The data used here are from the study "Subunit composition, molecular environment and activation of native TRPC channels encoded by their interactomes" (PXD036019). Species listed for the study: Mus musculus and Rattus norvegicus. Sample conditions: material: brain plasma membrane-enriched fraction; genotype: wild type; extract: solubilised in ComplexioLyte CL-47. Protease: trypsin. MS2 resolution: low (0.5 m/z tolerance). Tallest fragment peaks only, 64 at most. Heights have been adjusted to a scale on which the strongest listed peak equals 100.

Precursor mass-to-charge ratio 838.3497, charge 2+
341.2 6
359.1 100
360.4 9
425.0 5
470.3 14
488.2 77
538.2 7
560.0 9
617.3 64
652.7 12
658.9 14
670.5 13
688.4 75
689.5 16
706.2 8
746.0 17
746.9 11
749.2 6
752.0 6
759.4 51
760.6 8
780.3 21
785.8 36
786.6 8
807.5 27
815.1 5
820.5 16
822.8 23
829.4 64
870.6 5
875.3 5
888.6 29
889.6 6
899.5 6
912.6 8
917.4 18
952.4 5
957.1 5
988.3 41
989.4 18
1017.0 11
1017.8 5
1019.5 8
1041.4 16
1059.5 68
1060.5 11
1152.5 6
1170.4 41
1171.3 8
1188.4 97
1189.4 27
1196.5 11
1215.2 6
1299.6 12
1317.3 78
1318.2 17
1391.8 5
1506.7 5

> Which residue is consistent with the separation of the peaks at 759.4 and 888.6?
Between the peaks lies a gap of 129.2, matching glutamate (E), for which the residue mass is 129.0.

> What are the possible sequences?
GLDEDEEEAAEEPRS - 99%

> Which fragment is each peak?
{"341.2": "y3-H2O", "359.1": "y3", "470.3": "y4-H2O", "488.2": "y4", "617.3": "y5", "670.5": "y6-H2O", "688.4": "y6", "689.5": "y6 isotope", "759.4": "y7", "760.6": "y7 isotope", "785.8": "b14++", "829.4": "prec-H2O++", "870.6": "y8-H2O", "888.6": "y8", "889.6": "y8 isotope", "899.5": "b8-H2O", "917.4": "b8", "988.3": "b9", "989.4": "b9 isotope", "1041.4": "b10-H2O", "1059.5": "b10", "1060.5": "b10 isotope", "1170.4": "b11-H2O", "1171.3": "b11-H2O isotope", "1188.4": "b11", "1189.4": "b11 isotope", "1299.6": "b12-H2O", "1317.3": "b12", "1318.2": "b12 isotope"}

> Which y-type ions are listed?
y3, y4, y5, y6, y7 and y8.

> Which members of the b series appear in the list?
b8, b9, b10, b11, b12 and b14.

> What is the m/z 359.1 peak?
You are looking at y3 at m/z 359.1, which corresponds to the last 3 residues (PRS), charge 1+.